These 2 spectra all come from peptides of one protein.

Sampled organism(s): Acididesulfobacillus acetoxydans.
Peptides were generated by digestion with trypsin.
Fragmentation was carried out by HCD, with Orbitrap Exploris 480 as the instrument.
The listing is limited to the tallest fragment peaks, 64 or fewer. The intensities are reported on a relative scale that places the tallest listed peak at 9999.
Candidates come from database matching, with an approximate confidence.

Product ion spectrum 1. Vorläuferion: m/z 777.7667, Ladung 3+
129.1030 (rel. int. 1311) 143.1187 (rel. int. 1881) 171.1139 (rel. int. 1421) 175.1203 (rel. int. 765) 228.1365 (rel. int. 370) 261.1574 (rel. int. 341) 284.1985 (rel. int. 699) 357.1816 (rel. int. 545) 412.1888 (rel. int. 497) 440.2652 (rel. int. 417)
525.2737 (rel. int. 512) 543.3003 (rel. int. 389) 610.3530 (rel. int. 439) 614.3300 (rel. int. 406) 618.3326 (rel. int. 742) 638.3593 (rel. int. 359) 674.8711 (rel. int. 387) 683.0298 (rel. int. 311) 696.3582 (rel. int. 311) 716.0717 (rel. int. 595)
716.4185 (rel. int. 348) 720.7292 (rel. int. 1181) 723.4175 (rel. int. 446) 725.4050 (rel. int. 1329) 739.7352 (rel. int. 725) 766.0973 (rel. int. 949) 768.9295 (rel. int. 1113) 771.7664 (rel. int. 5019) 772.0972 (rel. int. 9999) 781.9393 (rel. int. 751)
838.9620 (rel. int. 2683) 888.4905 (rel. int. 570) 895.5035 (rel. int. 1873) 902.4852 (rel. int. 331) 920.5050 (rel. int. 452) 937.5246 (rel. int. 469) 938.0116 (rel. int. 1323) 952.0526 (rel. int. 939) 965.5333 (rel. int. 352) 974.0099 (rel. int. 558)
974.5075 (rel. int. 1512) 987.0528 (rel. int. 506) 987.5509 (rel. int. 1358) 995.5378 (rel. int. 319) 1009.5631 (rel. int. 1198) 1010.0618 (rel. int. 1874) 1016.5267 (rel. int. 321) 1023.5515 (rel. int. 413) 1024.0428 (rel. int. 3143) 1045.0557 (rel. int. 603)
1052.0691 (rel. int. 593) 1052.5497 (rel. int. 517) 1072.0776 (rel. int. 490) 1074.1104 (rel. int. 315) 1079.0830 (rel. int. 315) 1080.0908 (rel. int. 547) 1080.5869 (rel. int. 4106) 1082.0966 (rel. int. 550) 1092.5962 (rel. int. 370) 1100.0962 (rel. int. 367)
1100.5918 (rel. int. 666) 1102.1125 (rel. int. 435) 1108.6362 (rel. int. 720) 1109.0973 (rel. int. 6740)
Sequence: QGKDLINLTIGSPDRPPAPSVR
How sure: confident
What each peak is: 143.1187 = int. IG-CO | 171.1139 = int. IG | 175.1203 = y1 | 228.1365 = int. IN | 412.1888 = b4-NH3 | 440.2652 = y8(2+) | 525.2737 = b5-NH3 | 618.3326 = y12(2+) | 638.3593 = b6-NH3 | 674.8711 = y13(2+) | 716.0717 = y20(3+) | 723.4175 = y7 | 725.4050 = y14(2+) | 771.7664 = p-H2O(3+) | 772.0972 = p-NH3(3+) | 781.9393 = y15(2+) | 838.9620 = y16(2+) | 895.5035 = y17(2+) | 937.5246 = b18(2+) | 952.0526 = y18(2+) | 965.5333 = b9-H2O | 1009.5631 = y19(2+) | 1010.0618 = y19(2+) 13C | 1079.0830 = b21(2+) | 1102.1125 = y21(2+)

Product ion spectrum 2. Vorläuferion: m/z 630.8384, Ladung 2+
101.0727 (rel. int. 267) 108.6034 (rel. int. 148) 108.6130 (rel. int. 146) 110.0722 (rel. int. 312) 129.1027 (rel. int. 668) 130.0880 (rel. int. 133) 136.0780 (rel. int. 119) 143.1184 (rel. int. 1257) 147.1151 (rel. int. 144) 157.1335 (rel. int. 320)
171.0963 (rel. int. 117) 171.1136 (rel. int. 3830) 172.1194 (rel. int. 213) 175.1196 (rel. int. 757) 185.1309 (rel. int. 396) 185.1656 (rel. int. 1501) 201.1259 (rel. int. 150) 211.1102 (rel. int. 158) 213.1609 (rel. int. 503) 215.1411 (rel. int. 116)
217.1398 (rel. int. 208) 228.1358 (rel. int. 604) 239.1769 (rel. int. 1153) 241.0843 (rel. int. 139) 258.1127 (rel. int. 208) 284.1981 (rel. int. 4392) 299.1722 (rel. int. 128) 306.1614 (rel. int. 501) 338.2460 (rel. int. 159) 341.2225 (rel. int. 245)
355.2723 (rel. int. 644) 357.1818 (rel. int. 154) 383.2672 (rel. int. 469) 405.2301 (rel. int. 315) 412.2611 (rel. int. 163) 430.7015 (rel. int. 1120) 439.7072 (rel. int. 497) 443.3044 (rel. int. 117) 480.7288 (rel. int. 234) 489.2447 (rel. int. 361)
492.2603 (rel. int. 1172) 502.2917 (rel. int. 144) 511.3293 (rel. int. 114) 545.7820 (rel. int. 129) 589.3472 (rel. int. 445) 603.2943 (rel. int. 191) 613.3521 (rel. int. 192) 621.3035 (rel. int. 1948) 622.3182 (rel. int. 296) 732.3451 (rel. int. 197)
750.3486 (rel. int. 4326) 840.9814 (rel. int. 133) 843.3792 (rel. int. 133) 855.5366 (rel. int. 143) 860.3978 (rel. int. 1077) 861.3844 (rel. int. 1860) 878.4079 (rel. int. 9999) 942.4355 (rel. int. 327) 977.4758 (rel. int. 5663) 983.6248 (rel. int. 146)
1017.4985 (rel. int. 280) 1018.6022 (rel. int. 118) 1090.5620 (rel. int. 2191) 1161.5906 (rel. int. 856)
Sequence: VALVQEESVMR
How sure: confident
What each peak is: 101.0727 = imm. Q | 143.1184 = a2 | 157.1335 = int. AL-CO | 171.1136 = b2 | 175.1196 = y1 | 185.1309 = int. AL | 185.1656 = int. LV-CO | 213.1609 = int. LV | 228.1358 = int. VQ | 284.1981 = b3 | 306.1614 = y2 | 341.2225 = int. LVQ | 355.2723 = a4 | 383.2672 = b4 | 405.2301 = y3 | 430.7015 = y7-H2O(2+) | 439.7072 = y7(2+) | 480.7288 = y8-NH3(2+) | 489.2447 = y8(2+) | 492.2603 = y4 | 511.3293 = b5 | 545.7820 = y9(2+) | 603.2943 = y5-H2O | 621.3035 = y5 | 622.3182 = p-NH3(2+) | 732.3451 = y6-H2O | 750.3486 = y6 | 860.3978 = y7-H2O | 861.3844 = y7-NH3 | 878.4079 = y7 | 977.4758 = y8 | 1090.5620 = y9 | 1161.5906 = y10

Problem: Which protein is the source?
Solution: Aminotransferase (DEACI_0361, A0A8S0XCI3).

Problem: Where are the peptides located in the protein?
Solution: QGKDLINLTIGSPDRPPAPSVR (27-48), VALVQEESVMR (367-377).

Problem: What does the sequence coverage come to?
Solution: 33 of 391 amino acid residues (8%).